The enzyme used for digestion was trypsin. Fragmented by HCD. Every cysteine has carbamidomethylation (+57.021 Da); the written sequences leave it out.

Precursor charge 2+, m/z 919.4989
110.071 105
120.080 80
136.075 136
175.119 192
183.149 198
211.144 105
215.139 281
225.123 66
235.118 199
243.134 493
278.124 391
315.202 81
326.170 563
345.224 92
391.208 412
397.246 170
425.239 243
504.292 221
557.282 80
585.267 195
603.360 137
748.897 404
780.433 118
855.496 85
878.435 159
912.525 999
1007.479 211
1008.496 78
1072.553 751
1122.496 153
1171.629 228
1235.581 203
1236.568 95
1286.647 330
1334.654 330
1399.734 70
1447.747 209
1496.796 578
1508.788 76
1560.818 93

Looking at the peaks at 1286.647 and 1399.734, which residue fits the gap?
Peak-to-peak difference 113.087; matches leucine or isoleucine (L/I), residue mass 113.084.

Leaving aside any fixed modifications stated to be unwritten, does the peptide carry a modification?
No reportable modification.

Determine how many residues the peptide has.
Number of residues: 17.

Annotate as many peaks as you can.
175.119	y1 +R
345.224	y3 +GI
912.525	y9
1072.553	y10 +C
1171.629	y11 +V
1286.647	y12 +D
1399.734	y13 +L
1496.796	y14 +P
748.897	y14^2
243.134	b2 +EL
225.123	b2-H2O
215.139	a2
183.149	int PL-CO
211.144	int PL
326.170	int PLD
425.239	int VPLD
585.267	int PLDVC

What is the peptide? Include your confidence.
1. ELVPLDVCPSGNIVGIR	almost certain, 99%

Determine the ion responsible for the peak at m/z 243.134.
The signal at m/z 243.134 is annotated b2: the first 2 residues (EL), charge 1+.

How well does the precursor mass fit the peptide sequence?
Calculated m/z: 919.4957; error: +3.5 ppm.

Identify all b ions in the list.
b2.

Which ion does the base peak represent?
The ion at m/z 912.525 is y9, corresponding to the last 9 residues (PSGNIVGIR), charge 1+.